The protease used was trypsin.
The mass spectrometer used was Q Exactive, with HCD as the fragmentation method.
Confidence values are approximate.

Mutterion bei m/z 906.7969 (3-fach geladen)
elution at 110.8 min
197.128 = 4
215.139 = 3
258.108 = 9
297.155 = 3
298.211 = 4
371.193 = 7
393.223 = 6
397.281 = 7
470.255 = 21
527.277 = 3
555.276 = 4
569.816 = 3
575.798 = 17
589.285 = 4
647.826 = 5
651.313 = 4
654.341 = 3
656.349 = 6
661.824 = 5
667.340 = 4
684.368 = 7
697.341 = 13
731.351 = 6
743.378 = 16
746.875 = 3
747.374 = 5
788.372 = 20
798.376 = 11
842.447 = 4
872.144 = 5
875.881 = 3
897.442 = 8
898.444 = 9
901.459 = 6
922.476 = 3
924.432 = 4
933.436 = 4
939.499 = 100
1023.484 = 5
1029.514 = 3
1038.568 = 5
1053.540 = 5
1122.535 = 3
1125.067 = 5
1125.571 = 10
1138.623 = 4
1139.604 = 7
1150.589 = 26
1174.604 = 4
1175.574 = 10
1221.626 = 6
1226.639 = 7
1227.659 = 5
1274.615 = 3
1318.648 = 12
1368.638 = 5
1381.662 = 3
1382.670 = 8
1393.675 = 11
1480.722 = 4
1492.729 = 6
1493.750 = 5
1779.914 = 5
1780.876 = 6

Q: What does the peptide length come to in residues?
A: 26 amino acid residues.

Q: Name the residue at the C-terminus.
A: It is arginine (R).

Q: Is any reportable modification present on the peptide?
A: No, none to report.

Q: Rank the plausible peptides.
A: GAEIVADTFRDFAVSTVPVSGSSHLR
Confidence in the match: 0.99

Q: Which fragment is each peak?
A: y(6) (656.349); y(7) (743.378); y(8) (842.447); y(9) (939.499); y(10) (1038.568); y(12) (1226.639); y(21)(2+) (1125.067); y(22)(2+) (1174.604); b(3) (258.108); b(4) (371.193); b(5) (470.255); b(11) (1175.574); b(12)(2+) (661.824); b(13) (1393.675); b(13)(2+) (697.341); b(14) (1492.729); b(14)(2+) (746.875); y(9)-NH3 (922.476); int. VP (197.128); b(14)(2+)+i (747.374); y(21)(2+)+i (1125.571)
Another precursor seems to contribute: ESVQDENLVFEEFAR/2 at m/z 906.43, with y(3) (393.223); y(5) (651.313); y(6) (798.376); y(7) (897.442); y(11) (1368.638)